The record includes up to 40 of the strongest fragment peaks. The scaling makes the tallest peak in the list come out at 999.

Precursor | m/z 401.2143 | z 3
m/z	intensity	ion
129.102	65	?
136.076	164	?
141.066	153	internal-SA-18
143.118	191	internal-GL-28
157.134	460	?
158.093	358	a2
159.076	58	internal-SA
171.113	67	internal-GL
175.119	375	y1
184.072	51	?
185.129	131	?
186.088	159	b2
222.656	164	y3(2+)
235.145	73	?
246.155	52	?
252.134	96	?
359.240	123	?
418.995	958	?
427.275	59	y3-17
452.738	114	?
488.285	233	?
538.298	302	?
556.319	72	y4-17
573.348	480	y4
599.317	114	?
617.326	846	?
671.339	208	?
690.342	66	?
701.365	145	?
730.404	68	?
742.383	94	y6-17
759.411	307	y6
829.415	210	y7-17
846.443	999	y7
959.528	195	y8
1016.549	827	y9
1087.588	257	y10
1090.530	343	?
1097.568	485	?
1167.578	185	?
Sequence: NAGLSADELRR
ID confidence: 0.99
Runners-up: none
Monoisotopic mass: 1200.6211 Da | Intensity explained: 49% | Bond coverage: 8 of 10 | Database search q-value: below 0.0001

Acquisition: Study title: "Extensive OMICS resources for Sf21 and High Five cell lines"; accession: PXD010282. Species in the dataset: Spodoptera frugiperda and Trichoplusia ni. The peptides result from digestion with trypsin. These are deconvoluted peaks, so an ion of higher charge, the precursor included, can appear at its 1+ m/z.